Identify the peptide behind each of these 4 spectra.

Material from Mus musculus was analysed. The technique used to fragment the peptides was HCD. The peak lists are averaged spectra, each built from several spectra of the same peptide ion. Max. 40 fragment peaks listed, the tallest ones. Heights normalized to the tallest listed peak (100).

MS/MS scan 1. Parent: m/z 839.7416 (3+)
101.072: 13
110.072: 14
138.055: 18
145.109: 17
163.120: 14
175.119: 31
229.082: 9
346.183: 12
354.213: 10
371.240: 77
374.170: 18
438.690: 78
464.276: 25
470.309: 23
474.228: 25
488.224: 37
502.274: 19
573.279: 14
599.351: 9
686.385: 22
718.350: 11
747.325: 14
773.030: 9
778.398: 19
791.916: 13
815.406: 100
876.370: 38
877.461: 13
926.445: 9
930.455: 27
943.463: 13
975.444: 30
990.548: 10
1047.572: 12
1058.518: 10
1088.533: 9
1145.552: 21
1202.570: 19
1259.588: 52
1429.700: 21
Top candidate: (+144.10)-HS(+79.97)LGQEVIGIGGSQDESEVPVR
Chance of being right: 0.99
Theoretical neutral mass: 2516.2030 Da
Source protein: 182 kDa tankyrase-1-binding protein (Tnks1bp1, P58871)
Order taken from the database: H1-Q5, G12-S13, D15-E16, P20-V21
Peak annotations:
- immonium Q, 101.07
- immonium H, 110.07
- cleaved tag, 145.11
- y1, 175.12
- y3-NH3, 354.21
- y3, 371.24
- b5^2+, 374.17
- b6^2+, 438.69
- b3-H3PO4, 464.28
- y4, 470.31
- b7^2+, 488.22
- b9^2+, 573.28
- y5, 599.35
- y6, 686.39
- b5, 747.33
- b6-H3PO4, 778.40
- b6, 876.37
- b7-H3PO4, 877.46
- y8, 930.46
- b7, 975.44
- b8-H3PO4, 990.55
- b9-H3PO4, 1047.57
- y9, 1058.52
- b8, 1088.53
- b9, 1145.55
- y11, 1202.57
- y12, 1259.59
- y14, 1429.70

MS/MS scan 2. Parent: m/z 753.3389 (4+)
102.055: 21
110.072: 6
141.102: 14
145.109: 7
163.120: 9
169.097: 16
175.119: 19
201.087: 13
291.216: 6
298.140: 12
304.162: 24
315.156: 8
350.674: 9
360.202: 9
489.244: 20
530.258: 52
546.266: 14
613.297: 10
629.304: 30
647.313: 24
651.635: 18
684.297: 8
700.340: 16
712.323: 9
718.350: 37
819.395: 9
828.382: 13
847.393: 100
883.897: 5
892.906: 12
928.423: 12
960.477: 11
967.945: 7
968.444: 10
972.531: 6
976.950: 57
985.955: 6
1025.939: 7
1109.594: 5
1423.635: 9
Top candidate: (+144.10)-SQEGTAEIPAEC(+57.02)QEEHSK(+144.10)T(+79.97)PEER
Chance of being right: 0.90
Lower-ranked matches: (+144.10)-SQEGTAEIPAEC(+57.02)QEEHS(+79.97)K(+144.10)TPEER (0.10)
Localization is not certain.
Theoretical neutral mass: 3009.3267 Da
Source protein: 182 kDa tankyrase-1-binding protein (Tnks1bp1, P58871)
Order taken from the database: S1-Q2, P9-T19, P20-E21
Peak annotations, assuming the first:
- immonium E, 102.06
- immonium H, 110.07
- PA-CO internal, 141.10
- cleaved tag, 145.11
- PA internal, 169.10
- y1, 175.12
- AE internal, 201.09
- PAE internal, 298.14
- y2, 304.16
- b2, 360.20
- b3, 489.24
- y4, 530.26
- b4, 546.27
- y5-H3PO4, 613.30
- b5-H2O, 629.30
- b5, 647.31
- y15^3+, 684.30
- b6-H2O, 700.34
- b6, 718.35
- a7, 819.40
- y12-H3PO4^2+, 828.38
- b7, 847.39
- y13-H3PO4^2+, 892.91
- y14-H3PO4^2+, 928.42
- b8, 960.48
- y7-H3PO4, 972.53
- y15-H3PO4^2+, 976.95
- y15^2+, 1025.94
- y8-H3PO4, 1109.59

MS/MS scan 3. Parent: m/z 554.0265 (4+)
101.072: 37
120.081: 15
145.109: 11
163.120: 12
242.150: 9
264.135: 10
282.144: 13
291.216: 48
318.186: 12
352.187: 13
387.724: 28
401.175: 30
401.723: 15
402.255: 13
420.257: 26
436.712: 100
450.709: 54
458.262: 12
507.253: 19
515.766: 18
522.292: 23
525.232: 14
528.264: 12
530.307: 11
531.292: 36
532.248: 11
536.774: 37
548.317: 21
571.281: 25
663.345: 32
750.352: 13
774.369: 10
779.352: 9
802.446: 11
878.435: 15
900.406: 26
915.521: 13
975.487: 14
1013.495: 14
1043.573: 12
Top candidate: (+144.10)-RFS(+79.97)EGVLQPPSQDQEK(+144.10)
Chance of being right: 0.99
Theoretical neutral mass: 2212.0769 Da
Source protein: 182 kDa tankyrase-1-binding protein (Tnks1bp1, P58871)
Order taken from the database: R1-G5, S11-Q12
Peak annotations:
- immonium Q, 101.07
- immonium F, 120.08
- cleaved tag, 145.11
- LQ internal, 242.15
- PPS-H2O internal, 264.14
- PPS internal, 282.14
- y1, 291.22
- b5-H3PO4^2+, 352.19
- b5^2+, 401.18
- b6-H3PO4^2+, 401.72
- y2, 420.26
- b6^2+, 450.71
- b7-H3PO4^2+, 458.26
- b7^2+, 507.25
- b8-H3PO4^2+, 522.29
- PPSQD internal, 525.23
- y8-NH3^2+, 528.26
- y3-H2O, 530.31
- y3-NH3, 531.29
- y8^2+, 536.77
- y3, 548.32
- b8^2+, 571.28
- y4, 663.35
- y5-NH3, 774.37
- y6, 878.44
- b6, 900.41
- b7-H3PO4, 915.52
- y7, 975.49
- b7, 1013.50
- b8-H3PO4, 1043.57

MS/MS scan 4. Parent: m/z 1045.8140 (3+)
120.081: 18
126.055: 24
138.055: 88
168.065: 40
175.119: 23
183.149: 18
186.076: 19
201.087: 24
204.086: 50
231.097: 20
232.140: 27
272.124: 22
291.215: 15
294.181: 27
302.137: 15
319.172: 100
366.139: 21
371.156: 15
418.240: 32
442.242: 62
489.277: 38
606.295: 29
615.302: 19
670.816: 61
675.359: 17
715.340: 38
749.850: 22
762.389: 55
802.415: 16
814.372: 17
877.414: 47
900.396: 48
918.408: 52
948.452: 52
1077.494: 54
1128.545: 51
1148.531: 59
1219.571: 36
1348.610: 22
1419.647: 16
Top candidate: (+144.10)-LDS(+79.97)PPPSPITEASEAAEAAEADSWAVSGR
Chance of being right: 0.98
Theoretical neutral mass: 3134.4203 Da
Source protein: 182 kDa tankyrase-1-binding protein (Tnks1bp1, P58871)
Order taken from the database: L1-S7, P8-I9, T10-A15
Peak annotations:
- y1, 175.12
- EA internal, 201.09
- TE internal, 231.10
- y2, 232.14
- EAA internal, 272.12
- TEA internal, 302.14
- y3, 319.17
- y4, 418.24
- b3-H3PO4, 442.24
- y5, 489.28
- y6, 675.36
- y7, 762.39
- y8, 877.41
- b7-H2O, 900.40
- b7, 918.41
- y9, 948.45
- y10, 1077.49
- b9, 1128.55
- y11, 1148.53
- y12, 1219.57
- y13, 1348.61
- y14, 1419.65